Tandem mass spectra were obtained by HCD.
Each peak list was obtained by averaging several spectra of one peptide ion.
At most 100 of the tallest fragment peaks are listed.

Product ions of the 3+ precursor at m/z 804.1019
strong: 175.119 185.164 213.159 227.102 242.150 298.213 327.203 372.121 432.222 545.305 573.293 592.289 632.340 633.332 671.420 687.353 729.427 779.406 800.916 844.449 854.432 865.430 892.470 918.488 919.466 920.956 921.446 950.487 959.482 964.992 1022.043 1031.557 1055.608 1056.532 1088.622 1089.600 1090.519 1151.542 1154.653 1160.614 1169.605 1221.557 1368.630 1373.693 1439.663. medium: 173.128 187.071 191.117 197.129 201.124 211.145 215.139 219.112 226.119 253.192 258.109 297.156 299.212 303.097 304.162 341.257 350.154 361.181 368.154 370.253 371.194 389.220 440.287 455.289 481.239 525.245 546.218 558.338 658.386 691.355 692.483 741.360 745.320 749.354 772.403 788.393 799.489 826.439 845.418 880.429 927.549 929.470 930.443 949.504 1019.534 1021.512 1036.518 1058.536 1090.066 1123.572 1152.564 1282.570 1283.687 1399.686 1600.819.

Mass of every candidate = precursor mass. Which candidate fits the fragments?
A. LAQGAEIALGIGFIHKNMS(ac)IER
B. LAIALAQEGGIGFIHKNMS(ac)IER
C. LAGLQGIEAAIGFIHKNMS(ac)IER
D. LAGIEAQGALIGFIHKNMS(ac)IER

Candidate B, LAIALAQEGGIGFIHKNMS(ac)IER.

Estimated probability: 99%
Matched peaks:
| m/z | ion |
|---|---|
| 175.119 | y1 |
| 298.213 | b3 |
| 299.212 | b3+i |
| 304.162 | y2 |
| 687.353 | y11^2 |
| 772.403 | y13^2 |
| 800.916 | y14^2 |
| 865.430 | y15^2 |
| 919.466 | y7 |
| 920.956 | y16-17^2 |
| 921.446 | y16-17^2+i |
| 929.470 | y16^2 |
| 964.992 | y17^2 |
| 1021.512 | y18^2 |
| 1056.532 | y8 |
| 1152.564 | y9-17 |
| 1169.605 | y9 |
| 1373.693 | y11 |
| 1600.819 | y14 |